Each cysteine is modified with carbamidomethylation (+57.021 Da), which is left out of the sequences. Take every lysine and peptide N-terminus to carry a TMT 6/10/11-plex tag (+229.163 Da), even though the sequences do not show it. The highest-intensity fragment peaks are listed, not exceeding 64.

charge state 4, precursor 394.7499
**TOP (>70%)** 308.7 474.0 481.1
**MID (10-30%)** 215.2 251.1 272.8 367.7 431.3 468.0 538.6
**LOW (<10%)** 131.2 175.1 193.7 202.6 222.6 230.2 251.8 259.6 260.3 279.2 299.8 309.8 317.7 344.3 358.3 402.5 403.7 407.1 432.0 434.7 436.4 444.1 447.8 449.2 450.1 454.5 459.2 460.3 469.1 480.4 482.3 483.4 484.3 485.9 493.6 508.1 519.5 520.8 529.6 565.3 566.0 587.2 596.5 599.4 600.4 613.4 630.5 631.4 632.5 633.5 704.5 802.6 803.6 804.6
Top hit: RDDVAGKK (confidence 99%)
Mods: only the fixed ones
Chemical formula: C60[13C]12H125N16[15N]3O19
Calculated monoisotopic mass: 1574.9713 Da
Cleavages seen: 4 of 7
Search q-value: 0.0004
Observed mass: 1574.970 Da
Order not shown by the fragments: R1-D2, A5-G6
Fragment matches: 367.7 -> y2++, 431.3 -> y4++, 481.1 -> y5++, 538.6 -> y6++, 251.1 -> b2++, 308.7 -> b3++, 599.4 -> b3-NH3, 600.4 -> b3-NH3 isotope

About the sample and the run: Biological source: Pelagomonas calceolata. The sample: strain: CCMP1756; material: cells; medium: Aquil synthetic seawater; mixed conditions: iron replete, deplete and resupply at high and low light, day and night, plus pooled reference; fraction: 9. Cleaved with trypsin. The spectra come from LTQ Orbitrap Velos, and fragmentation was by CID. Fragment tolerance: 0.5 m/z.